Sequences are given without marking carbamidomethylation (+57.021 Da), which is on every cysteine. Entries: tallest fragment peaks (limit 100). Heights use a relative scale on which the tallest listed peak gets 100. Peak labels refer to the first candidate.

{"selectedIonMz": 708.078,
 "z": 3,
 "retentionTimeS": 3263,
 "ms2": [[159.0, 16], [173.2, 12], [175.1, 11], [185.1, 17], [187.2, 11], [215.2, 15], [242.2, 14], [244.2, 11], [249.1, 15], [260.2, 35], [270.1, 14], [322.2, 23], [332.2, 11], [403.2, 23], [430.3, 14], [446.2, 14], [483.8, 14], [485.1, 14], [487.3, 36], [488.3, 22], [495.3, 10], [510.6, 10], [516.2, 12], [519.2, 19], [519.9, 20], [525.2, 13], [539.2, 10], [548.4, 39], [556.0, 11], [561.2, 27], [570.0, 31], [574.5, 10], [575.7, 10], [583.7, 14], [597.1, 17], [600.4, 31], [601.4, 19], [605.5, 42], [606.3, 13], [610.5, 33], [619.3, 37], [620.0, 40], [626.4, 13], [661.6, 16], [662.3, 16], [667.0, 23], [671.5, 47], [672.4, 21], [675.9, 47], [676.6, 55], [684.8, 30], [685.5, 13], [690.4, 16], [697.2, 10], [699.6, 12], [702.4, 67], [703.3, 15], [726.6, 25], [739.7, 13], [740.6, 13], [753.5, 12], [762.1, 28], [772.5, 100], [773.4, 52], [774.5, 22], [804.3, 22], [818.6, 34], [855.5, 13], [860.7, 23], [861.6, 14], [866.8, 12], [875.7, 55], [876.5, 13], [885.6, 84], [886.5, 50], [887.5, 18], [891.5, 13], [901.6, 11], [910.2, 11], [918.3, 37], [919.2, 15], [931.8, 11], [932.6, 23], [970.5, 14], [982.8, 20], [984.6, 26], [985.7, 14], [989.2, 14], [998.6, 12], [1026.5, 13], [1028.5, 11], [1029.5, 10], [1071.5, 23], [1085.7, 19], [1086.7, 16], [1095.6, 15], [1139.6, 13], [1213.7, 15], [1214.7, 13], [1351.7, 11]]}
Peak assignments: 260.2 y2 +LK, 187.2 y3 2+ +I, 430.3 y4 +G, 487.3 y5 +G, 244.2 y5 2+, 600.4 y6 +L, 671.5 y7 +A, 772.5 y8 +T, 885.6 y9 +L, 984.6 y10 +V, 1085.7 y11 +T, 1213.7 y13 +GA, 804.3 y16 2+ +KKH, 860.7 y17 2+ +L, 918.3 y18 2+ +D, 982.8 y19 2+ +E, 684.8 y20 3+ +S, 159.0 b2 +AS, 403.2 b4 +ED, 516.2 b5 +L, 519.2 b10 2+, 570.0 b11 2+ +T, 619.3 b12 2+ +V, 726.6 b14 2+ +LT, 762.1 b15 2+ +A, 818.6 b16 2+ +L, 875.7 b18 2+ +GG, 242.2 y2-H2O, 270.1 b3-H2O, 891.5 b8-H2O, 610.5 b12-H2O 2+, 483.8 b9 2+ or y10-H2O 2+, 667.0 b13-H2O 2+ or y14-H2O 2+, 675.9 y14 2+ or b13 2+, 702.4 p-H2O 3+, 672.4 y7 M+1, 773.4 y8 M+1, 886.5 y9 M+1, 985.7 y10 M+1, 1086.7 y11 M+1, 1214.7 y13 M+1
Shortlist: {"ASEDLKKHGATVLTALGGILK": "99%"}
Modifications: none
Chemical formula: C94H164N26O29
Calculated monoisotopic mass: 2121.2158 Da
Bond coverage: 16 of 20
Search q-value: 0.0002
From protein: Myoglobin (MB, P02144)
Protein positions: 58-78
Neutral mass: 2121.212 Da
Order not shown by the fragments: K6-H8, G9-A10, L20-K21

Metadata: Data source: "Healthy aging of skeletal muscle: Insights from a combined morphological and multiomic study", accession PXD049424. In terms of species, the sample is from Homo sapiens. Conditions of this sample: material: skeletal muscle biopsy; clinical group: healthy (no neuromuscular disorder); extract: whole tissue protein lysate, tryptic digest. Enzyme used for proteolysis: trypsin. MS/MS on Orbitrap Fusion Lumos, fragmentation by HCD. Fragments were measured at unit resolution, so match them within 0.5 m/z.